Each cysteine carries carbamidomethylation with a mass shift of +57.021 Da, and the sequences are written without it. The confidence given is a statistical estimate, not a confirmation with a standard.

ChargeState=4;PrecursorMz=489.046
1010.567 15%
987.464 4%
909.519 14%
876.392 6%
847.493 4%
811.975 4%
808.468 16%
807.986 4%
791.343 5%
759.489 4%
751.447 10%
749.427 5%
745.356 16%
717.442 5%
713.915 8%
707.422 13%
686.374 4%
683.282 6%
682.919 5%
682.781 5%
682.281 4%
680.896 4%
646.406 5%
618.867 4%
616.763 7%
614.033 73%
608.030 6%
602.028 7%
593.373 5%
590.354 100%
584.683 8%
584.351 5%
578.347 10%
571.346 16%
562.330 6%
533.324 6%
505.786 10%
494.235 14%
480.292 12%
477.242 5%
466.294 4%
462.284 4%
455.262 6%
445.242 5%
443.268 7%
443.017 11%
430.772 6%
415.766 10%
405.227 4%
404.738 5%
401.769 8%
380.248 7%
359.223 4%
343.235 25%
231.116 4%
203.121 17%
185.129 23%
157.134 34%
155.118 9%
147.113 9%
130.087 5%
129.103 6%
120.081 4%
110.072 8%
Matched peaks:
110.072  imm. H
129.103  y1-H2O
130.087  y1-NH3
147.113  y1
157.134  a2
185.129  b2
343.235  y3
359.223  b7++
404.738  y7++
405.227  int GPLH
415.766  b8++
443.017  y16++++
443.268  y16++++ iso1
455.262  y8++
462.284  y4-H2O
480.292  y4
505.786  y9++
562.330  y10++
571.346  y15+++
590.354  y16+++
593.373  y5
614.033  y17+++
618.867  y11++
680.896  b13++
682.919  y12++
707.422  y6
717.442  b7
751.447  y13++
807.986  y14++
808.468  y7
909.519  y8
1010.567  y9
Suggested sequence: LAGPLHKIITTTNLHPVK
Confidence in the match: very strong
PTMs: none; Formula: C90H153N25O23; Theoretical neutral mass: 1952.1571 Da; Share of listed intensity explained: 69%; Backbone bonds with an ion: 16 of 17; Order taken from the database: P16-V17

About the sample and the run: The sample analysed here came from Homo sapiens. Proteins were subjected to digestion with trypsin. Fragmentation mode: HCD.